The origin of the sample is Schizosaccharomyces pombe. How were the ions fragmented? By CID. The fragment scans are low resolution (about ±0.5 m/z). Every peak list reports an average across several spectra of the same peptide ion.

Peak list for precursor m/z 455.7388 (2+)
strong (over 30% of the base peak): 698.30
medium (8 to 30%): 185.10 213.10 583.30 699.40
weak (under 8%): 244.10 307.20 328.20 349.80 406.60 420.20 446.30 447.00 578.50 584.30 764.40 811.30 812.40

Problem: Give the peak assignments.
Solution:
  307.20 y2
  420.20 y3
  583.30 y4
  698.30 y5
  811.30 y6
  213.10 b2
  328.20 b3
  764.40 b6
  185.10 a2
  447.00 precursor-H2O(2+)
  584.30 y4+i
  699.40 y5+i
  812.40 y6+i

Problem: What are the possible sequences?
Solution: VLDYIC[Carbamidomethyl]K
How sure: 99%
Close rivals: none

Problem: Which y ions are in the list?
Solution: y2, y3, y4, y5 and y6.